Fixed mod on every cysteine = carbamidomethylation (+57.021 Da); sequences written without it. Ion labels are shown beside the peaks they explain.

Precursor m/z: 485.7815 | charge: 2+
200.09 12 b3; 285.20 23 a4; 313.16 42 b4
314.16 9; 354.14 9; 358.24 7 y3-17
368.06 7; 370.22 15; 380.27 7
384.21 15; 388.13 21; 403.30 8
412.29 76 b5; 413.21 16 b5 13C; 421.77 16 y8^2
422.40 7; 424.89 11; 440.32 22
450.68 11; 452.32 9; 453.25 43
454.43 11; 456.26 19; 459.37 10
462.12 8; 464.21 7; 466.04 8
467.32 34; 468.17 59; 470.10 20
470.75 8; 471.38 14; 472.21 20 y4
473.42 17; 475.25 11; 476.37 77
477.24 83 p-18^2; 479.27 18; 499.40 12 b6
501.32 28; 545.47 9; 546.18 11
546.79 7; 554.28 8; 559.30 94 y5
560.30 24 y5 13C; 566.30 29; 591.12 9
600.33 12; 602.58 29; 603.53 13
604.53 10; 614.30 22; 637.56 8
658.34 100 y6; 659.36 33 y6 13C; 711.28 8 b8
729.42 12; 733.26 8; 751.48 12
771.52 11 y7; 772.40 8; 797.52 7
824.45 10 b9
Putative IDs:
#1 GAALVSPDLK (confidence 99%)
Formula: C43H75N11O14; Monoisotopic mass: 969.5495 Da; Mass error: -1.1 ppm; Intensity explained: 44%; Bonds covered: 7 of 9; Protein's organism: Ceratopteris richardii; Precursor neutral mass: 969.548 Da; Order not shown by the fragments: G1-A2, P7-D8

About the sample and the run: Sample source (organism): Ceratopteris richardii. Native protein complexes of fern (Ceratopteris richardii) frond extract were separated by size exclusion chromatography to profile co-fractionating proteins. Runs are consecutive fractions of a single separation, with no treatment comparison. Recorded for this sample: run type: fraction series; material: frond extract; extract: native extract, size exclusion chromatography. Digested with trypsin. The mass spectrometer used for acquisition was Orbitrap Fusion. Fragment tolerance: 0.5 m/z.